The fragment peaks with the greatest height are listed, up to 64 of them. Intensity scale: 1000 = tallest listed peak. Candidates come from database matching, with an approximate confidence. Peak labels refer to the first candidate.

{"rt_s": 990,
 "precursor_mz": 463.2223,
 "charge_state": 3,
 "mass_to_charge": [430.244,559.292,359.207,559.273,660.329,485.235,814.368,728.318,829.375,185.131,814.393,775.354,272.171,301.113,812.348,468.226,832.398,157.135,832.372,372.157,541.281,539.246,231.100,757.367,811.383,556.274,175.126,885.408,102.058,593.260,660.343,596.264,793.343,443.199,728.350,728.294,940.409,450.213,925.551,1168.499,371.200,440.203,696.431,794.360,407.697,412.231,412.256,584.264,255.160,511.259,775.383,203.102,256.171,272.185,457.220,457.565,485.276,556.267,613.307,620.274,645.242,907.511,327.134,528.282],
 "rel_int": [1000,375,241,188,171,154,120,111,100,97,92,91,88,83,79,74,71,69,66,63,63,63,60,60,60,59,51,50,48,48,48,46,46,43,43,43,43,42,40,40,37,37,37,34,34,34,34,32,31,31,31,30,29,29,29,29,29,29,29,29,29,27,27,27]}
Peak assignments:
- y1 +R, 175.126
- y2 +P, 272.171
- y3 +S, 359.207
- y4 +A, 430.244
- y5 +E, 559.292
- y6 +T, 660.329
- y7 +D, 775.354
- y8 +G, 832.372
- b2 +LA, 185.131
- b3 +A, 256.171
- b4 +D, 371.200
- b5 +N, 485.235
- b6 +A, 556.274
- b7 +G, 613.307
- b8 +D, 728.318
- b9 +T, 829.375
- y4-H2O, 412.231
- y5-H2O, 541.281
- y7-H2O, 757.367
- y8-H2O, 814.368
- y8-H2O++, 407.697
- y9-H2O, 885.408
- y9-H2O++, 443.199
- y12-H2O++, 593.260
- b5-NH3, 468.226
- b6-NH3, 539.246
- b7-NH3, 596.264
- b9-H2O, 811.383
- b9-NH3, 812.348
- b10-H2O, 940.409
- a2, 157.135
- a6, 528.282
- p-H2O+++, 457.220
- p-NH3+++, 457.565
- int(TE-CO), 203.102
- int(TE), 231.100
- int(ADN), 301.113
- int(AADN), 372.157
- immonium E, 102.058
Proposed peptides:
* LAADNAGDTEASPR, confident
Modified residues: none; Chemical formula: C55H90N18O24; Calculated mass: 1386.6375 Da; Error: +5.4 ppm; Matched intensity: 78%; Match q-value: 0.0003; Neutral mass: 1386.645 Da

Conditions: Species listed for the study: Arabidopsis thaliana and Zea mays. The study compares the proteomes of ER and Golgi membranes isolated by flotation centrifugation from etiolated maize coleoptiles and young Arabidopsis leaves, focusing on cell wall synthesis enzymes. Maize Golgi membranes were further separated by free-flow electrophoresis into fractions to examine how the proteins are distributed across them. Digested with trypsin. Source instrument: TripleTOF 5600.